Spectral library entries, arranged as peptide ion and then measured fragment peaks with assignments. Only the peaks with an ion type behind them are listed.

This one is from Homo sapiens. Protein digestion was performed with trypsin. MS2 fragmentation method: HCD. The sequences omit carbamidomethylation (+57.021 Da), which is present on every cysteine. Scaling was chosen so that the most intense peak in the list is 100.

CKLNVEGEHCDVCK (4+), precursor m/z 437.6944
102.055 60 imm(E)
110.072 63 imm(H)
129.102 100 y1-H2O
130.086 38 y1-NH3
133.043 57 a1
147.113 52 y1
159.076 20 int EG-CO
187.071 11 int EG
250.120 11 b4-NH3^2+
271.122 15 b2-H2O
272.106 26 b2-NH3
289.132 32 b2
307.143 62 y2
324.130 12 int GEH
384.205 12 b3-H2O
402.217 31 b3
406.211 30 y3
409.667 58 y6^2+
499.233 32 b4-NH3
502.700 85 y8^2+
516.260 54 b4
521.238 15 y4
558.215 88 y9-H2O^2+
567.222 31 y9^2+
615.328 14 b5
681.269 36 y5
818.328 14 y6
Probability: 99%

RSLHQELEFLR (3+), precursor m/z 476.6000
110.072 100 imm(H)
120.081 49 imm(F)
158.093 11 y1-NH3
173.129 50 int SL-CO
175.119 54 y1
201.124 20 int SL
288.204 12 y2
329.230 20 a3
357.225 36 b3
435.272 29 y3
466.290 15 a4
494.285 68 b4
564.315 34 y4
677.399 42 y5
806.444 30 y6
934.508 13 y7
Probability: 99%

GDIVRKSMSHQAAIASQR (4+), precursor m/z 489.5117
110.073 22 imm(H)
175.121 21 y1
286.153 6 y2-NH3
303.180 8 y2
373.189 7 y3-NH3
390.213 59 y3
413.735 7 y8-H2O^2+
461.252 100 y4
574.337 46 y5
643.823 11 y12^2+
645.375 49 y6
655.836 6 b12^2+
656.342 8 b12^2+ isotope
707.869 8 y13^2+
708.373 13 y13^2+ isotope
716.412 61 y7
844.472 24 y8
Probability: 90%

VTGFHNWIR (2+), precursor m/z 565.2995
110.072 47 imm(H)
120.081 20 imm(F)
173.128 38 a2
175.119 30 y1
183.113 9 b2-H2O
201.123 23 b2
240.134 23 b3-H2O
258.145 8 b3
288.203 7 y2
363.195 51 y5^2+
436.730 20 y6^2+
465.240 48 y7^2+
474.282 14 y3
506.760 9 y8-H2O^2+
507.255 10 y8-NH3^2+
514.277 5 a5
515.764 100 y8^2+
542.274 4 b5
556.293 12 prec-H2O^2+
588.325 50 y4
725.384 62 y5
872.454 12 y6
929.474 80 y7
1030.523 27 y8
Probability: 99%